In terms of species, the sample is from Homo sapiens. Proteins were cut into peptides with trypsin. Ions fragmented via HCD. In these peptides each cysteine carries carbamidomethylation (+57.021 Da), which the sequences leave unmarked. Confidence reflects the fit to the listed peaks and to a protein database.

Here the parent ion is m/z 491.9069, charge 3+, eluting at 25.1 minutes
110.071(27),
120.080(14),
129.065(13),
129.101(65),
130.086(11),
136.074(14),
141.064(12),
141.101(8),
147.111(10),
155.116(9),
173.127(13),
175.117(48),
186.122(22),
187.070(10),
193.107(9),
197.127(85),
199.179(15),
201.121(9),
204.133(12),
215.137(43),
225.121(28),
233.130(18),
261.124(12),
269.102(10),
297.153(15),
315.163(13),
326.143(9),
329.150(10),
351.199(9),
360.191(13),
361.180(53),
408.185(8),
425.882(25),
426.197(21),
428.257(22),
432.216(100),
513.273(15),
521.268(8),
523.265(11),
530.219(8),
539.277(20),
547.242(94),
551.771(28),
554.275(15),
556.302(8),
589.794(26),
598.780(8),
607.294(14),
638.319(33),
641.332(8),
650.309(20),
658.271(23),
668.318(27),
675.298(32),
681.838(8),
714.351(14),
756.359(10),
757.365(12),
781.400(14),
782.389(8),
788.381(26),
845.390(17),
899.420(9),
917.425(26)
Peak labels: 432.216 = y4 | 547.242 = y5 | 361.180 = y3 | 175.117 = y1 | 215.137 = a2 | 675.298 = y6 | 225.121 = b2-H2O | 551.771 = y10²⁺ | 668.318 = b6-H2O | 788.381 = y7 | 917.425 = y8 | 658.271 = y6-NH3 | 186.122 = internal GK | 539.277 = b5-H2O | 297.153 = internal EGK-H2O | 607.294 = y11-H2O²⁺ | 781.400 = b7-H2O | 129.065 = internal AG | 315.163 = internal EGK | 523.265 = y9²⁺ | 329.150 = y6-H2O²⁺ | 187.070 = internal EG | 899.420 = y8-H2O | 782.389 = b7-NH3 | 530.219 = y5-NH3
ID: ELEGKELQDAGER
Confidence in the match: firm, 99%
PTMs: none | Formula: C60H100N18O25 | Intensity explained: 51% | Protein: Kinesin-like protein KIF7 (KIF7, Q2M1P5) | Position in protein: 768-780 | Taxon: Homo sapiens | Residues the ladder does not order: E1-E3, G11-E12